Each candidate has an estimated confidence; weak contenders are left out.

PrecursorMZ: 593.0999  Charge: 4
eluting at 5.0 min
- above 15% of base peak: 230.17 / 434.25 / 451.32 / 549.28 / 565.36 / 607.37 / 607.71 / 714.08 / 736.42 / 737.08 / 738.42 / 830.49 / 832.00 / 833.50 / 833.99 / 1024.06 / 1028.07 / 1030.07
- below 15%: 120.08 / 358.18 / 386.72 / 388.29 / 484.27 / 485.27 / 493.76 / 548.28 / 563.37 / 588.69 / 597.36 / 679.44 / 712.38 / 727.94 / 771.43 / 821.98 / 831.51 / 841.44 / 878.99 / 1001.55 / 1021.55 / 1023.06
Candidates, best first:
  (tmtpro)-EDPIRAEEELK(tmtpro)K(tmtpro), 0.90
Modified residues: a TMTpro tag on the N-terminus, a TMTpro tag on K11 and a TMTpro tag on K12
Mass error: -3.3 ppm
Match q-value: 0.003
Protein's organism: Homo sapiens
Precursor neutral mass: 2368.370 Da
Stretches of unproven order: P3-R5, A6-E8, E9-K11
Assignments: 549.28 [b2], 607.71 [y10+++], 451.32 [y1], 434.25 [b1], 485.27 [b6-NH3++], 727.94 [y7++], 563.37 [y4++]

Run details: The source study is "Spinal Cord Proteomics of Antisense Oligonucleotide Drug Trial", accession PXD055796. In terms of species, the sample is from Homo sapiens. Conditions of this sample: run type: fraction series; material: spinal cord tissue; extract: high-pH reversed-phase peptide fraction; fraction: 62. Proteins were digested with trypsin. Tandem mass spectra were obtained on Orbitrap Astral by means of HCD fragmentation.